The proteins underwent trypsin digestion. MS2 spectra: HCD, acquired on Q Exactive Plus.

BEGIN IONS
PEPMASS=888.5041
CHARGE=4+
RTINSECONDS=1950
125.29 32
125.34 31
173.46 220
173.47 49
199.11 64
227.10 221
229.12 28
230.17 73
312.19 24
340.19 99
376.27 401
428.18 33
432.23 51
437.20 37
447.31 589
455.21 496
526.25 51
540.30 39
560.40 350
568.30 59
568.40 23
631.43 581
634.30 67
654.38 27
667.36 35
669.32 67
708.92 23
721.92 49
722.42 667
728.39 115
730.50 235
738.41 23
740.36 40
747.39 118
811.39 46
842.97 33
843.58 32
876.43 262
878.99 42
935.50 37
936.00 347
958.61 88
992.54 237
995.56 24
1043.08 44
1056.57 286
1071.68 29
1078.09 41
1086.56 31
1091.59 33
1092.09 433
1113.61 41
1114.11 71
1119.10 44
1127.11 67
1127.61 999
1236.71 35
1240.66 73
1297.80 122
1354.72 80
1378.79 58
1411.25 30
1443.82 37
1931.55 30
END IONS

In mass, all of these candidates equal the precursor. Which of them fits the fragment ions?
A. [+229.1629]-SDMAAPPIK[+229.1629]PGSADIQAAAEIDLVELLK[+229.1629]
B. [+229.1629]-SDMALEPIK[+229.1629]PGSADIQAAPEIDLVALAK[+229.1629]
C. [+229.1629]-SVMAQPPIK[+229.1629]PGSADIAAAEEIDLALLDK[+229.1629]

Option B.

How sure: very high
Assigned peaks: b18++ 1127.61, b9++ 722.42, y2 447.31, y4 631.43, int. PEID 455.21, b17++ 1092.09, y1 376.27, y3 560.40, b14++ 936.00, b16++ 1056.57, b6 876.43, b15++ 992.54, y5 730.50, int. EP 227.10, y10 1297.80, b5 747.39, int. LEP 340.19, y7 958.61, b22++ 1354.72, whole tag 230.17, b20++ 1240.66, b4 634.30, int. EP-CO 199.11, int. PEIDL 568.30, b2 432.23, b18-NH3++ 1119.10, b9 1443.82, int. PEIDLV 667.36, b12++ 842.97, int. PGSAD 428.18, y6 843.58, b8 1086.56, b23++ 1411.25, y8 1071.68, int. DI 229.12, int. PIK[+229.1629] 568.40